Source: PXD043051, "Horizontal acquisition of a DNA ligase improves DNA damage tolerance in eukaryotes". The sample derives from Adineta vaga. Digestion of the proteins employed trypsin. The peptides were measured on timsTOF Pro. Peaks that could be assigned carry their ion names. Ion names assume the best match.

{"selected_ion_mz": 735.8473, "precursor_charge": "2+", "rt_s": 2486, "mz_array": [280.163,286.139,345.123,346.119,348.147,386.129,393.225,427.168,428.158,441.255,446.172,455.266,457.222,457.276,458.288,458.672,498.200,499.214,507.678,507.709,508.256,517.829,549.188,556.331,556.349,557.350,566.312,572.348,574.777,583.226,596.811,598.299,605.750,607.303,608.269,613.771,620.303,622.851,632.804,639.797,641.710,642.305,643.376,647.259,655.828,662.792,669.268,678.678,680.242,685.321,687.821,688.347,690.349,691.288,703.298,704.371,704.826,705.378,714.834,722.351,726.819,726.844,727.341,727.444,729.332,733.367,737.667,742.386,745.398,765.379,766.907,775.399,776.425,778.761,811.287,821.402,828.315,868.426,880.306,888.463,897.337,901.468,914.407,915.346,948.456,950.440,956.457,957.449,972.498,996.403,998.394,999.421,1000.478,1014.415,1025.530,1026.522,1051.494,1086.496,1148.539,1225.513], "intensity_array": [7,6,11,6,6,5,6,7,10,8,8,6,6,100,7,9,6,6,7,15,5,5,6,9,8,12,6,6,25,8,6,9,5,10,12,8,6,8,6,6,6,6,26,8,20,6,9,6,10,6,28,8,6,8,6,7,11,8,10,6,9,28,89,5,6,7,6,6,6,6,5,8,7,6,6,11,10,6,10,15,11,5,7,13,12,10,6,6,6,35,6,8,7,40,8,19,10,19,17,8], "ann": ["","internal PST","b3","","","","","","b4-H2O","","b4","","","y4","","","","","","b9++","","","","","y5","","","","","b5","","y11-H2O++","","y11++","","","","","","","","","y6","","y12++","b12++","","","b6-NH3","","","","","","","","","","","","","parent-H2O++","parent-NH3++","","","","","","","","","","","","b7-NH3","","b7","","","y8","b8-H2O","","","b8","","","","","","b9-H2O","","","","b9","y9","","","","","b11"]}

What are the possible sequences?
C[+57.0215]PSTHNMSVPNVK
Certainty: near certain
Also possible: -

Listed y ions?
y4, y5, y6, y8, y9, y11 and y12.

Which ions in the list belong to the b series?
b3, b4, b5, b7, b8, b9, b11 and b12.

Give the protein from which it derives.
Eukaryotic translation initiation factor 5A (BJG266_LOCUS18455, A0A815ARL5, Adineta steineri), residues 82 to 94; it is shared, with other genes numbering 3.

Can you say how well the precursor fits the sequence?
Against the calculated m/z of 735.8450, the error is +3.1 ppm.